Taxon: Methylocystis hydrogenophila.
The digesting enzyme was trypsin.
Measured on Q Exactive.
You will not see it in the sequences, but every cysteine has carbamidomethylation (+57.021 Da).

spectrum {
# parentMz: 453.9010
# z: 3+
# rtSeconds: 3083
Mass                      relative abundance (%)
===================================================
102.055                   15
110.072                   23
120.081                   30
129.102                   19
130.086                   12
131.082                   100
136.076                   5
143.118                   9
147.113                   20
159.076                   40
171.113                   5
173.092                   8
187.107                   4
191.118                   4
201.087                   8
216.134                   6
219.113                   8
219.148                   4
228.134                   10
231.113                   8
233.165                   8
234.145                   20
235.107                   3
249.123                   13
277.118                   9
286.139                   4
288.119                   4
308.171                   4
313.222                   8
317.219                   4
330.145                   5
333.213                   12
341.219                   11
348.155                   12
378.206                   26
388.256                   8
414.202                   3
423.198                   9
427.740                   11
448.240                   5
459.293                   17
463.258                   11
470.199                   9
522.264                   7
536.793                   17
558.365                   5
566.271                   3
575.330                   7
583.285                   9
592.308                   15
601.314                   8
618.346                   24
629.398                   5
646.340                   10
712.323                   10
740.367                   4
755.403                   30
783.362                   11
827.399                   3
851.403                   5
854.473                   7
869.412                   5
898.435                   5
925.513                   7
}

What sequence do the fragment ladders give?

Given a precursor m/z of 453.9010 and a charge of 3+, the neutral mass equals 1358.681 Da.

Start at 19.018 (water plus a proton) and follow the y series from the C-terminus:
y1 147.113: +128.095 = K
y2 234.145: +87.032 = S
y3 333.213: +99.068 = V
y4 448.240: +115.027 = D
y6 618.346: +170.106 = a gap that could be A + V, or G + L/I
y7 755.403: +137.057 = H
y8 854.473: +99.070 = V
y9 925.513: +71.040 = A
Gap between the last y ion and the whole peptide (MH+): 434.18 = an unresolved gap

b series, read from the N-terminus, beginning at a proton (1.007):
b2 159.076: +158.069 = a gap that could be A + S, or G + T
b3 288.119: +129.043 = E

Across the two ladders, b 288.119 to the complement of y 925.513: 147.06 = F

So far the sequence reads (158.069 Da)EFAVH(170.106 Da)DVSK, with masses in place of the unread parts.

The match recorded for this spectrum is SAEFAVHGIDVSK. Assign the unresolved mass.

158.069 Da is SA, whose residues add up to 158.069.
170.106 Da is GI, whose residues add up to 170.106.
Calculated mass 1358.683 Da; observed 1358.681 Da.

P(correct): 0.99
Fragment matches: 131.082 = a2; 159.076 = b2; 120.081 = imm(F); 755.403 = y7; 378.206 = y7++; 618.346 = y6; 110.072 = imm(H); 147.113 = y1; 234.145 = y2; 129.102 = y1-H2O; 536.793 = y10++; 102.055 = imm(E); 592.308 = y11-H2O++; 249.123 = internal EF-CO; 333.213 = y3; 348.155 = internal AEF; 130.086 = y1-NH3; 463.258 = y9++; 427.740 = y8++; 423.198 = internal HGID; 143.118 = internal AV-CO; 277.118 = internal EF; 601.314 = y11++; 173.092 = internal AE-CO; 201.087 = internal AE; 219.113 = internal FA; 854.473 = y8; 925.513 = y9; 216.134 = y2-H2O; 330.145 = internal AEF-H2O; 448.240 = y4; 171.113 = internal AV; 187.107 = internal VS; 288.119 = b3; 286.139 = internal GID; 308.171 = internal AVH; 191.118 = internal FA-CO